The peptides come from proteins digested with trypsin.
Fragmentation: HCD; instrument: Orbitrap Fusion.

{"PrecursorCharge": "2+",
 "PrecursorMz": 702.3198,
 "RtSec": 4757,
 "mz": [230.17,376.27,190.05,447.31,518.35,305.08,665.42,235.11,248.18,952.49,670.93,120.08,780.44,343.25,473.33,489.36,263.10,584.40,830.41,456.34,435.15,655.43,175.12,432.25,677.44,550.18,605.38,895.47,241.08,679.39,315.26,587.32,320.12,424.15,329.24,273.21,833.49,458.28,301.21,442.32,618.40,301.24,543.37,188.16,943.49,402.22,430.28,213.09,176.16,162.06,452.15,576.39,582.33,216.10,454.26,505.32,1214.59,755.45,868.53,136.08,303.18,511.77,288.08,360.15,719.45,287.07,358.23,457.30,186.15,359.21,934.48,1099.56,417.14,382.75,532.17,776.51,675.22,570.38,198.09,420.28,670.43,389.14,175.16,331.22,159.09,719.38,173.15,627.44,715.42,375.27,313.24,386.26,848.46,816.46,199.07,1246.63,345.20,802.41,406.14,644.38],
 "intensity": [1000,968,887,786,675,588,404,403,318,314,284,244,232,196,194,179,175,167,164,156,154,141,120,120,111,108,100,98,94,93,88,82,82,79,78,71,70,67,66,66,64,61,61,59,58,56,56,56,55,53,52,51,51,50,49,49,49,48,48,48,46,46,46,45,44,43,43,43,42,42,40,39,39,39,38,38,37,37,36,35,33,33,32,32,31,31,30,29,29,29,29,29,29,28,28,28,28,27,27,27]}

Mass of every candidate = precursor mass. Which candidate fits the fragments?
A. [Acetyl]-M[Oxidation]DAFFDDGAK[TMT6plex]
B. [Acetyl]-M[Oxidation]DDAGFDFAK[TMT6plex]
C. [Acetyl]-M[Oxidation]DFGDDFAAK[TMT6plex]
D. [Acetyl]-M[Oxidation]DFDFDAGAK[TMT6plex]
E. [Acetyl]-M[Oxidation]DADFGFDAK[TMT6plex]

C = [Acetyl]-M[Oxidation]DFGDDFAAK[TMT6plex].

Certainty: secure
Labelled peaks:
376.27  y1
447.31  y2
518.35  y3
665.42  y4
780.44  y5
895.47  y6
952.49  y7
1099.56  y8
1214.59  y9
190.05  b1
305.08  b2
452.15  b3
430.28  y2-NH3
934.48  y7-H2O
241.08  b2-CH4SO
287.07  b2-H2O
675.22  b6-CH4SO
162.06  a1
424.15  a3
235.11  internal DF-CO
263.10  internal DF
288.08  internal GDD
320.12  internal DFG
435.15  internal DFGD
120.08  F immonium
230.17  cleaved tag
Likely co-fragmented peptide: [TMT6plex]-EVEDQLNTLNTELK[TMT6plex] (3+, m/z 702.05): b2 458.28, y2 489.36, b3 587.32, y3 618.40, y4 719.45, b5 830.41, y5 833.49, b6 943.49